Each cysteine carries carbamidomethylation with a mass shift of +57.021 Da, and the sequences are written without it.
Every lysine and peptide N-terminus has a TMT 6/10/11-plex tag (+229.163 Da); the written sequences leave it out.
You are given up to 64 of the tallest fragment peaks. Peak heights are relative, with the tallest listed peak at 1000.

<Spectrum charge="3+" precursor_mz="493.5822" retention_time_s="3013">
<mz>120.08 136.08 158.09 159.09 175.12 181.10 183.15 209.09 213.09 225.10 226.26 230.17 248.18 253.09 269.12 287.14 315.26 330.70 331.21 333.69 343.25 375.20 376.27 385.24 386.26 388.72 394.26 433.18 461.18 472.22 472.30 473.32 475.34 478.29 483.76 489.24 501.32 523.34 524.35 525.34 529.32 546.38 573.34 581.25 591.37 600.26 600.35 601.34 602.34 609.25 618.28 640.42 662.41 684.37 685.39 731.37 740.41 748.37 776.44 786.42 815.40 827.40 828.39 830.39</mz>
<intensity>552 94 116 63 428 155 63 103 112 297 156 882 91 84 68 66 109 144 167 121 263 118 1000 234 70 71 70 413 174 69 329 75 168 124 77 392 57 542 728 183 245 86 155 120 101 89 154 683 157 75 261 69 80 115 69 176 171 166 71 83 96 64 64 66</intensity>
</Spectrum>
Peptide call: IEEM[+15.9949]LENAER
Match confidence: confident
Elemental formula: C58[13C]4H104N15[15N]O23S
Matched intensity: 35%
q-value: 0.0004
Protein match: Double-strand break repair protein MRE11 (MRE11, P49959)
Location: 340-349
Taxon: Homo sapiens
Observed mass: 1477.725 Da
Residues the ladder does not order: A8-E9
Matched peaks:
- y1, 175.12
- y3, 375.20
- y4, 489.24
- y5, 618.28
- y6, 731.37
- b1, 343.25
- b2, 472.30
- b3, 601.34
- b4, 748.37
- y1-NH3, 158.09
- y2-NH3, 287.14
- y4-NH3, 472.22
- b4-CH4SO, 684.37
- a1, 315.26
- a3, 573.34
- tag ion, 230.17

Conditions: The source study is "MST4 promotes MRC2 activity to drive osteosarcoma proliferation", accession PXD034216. Source species: Homo sapiens. The sample: strain: SaOS-2; material: osteosarcoma cells; tmt mix: MST4 overexpression and empty vector control, three replicates each. Protein cleavage by trypsin. Acquisition: HCD on Orbitrap Fusion.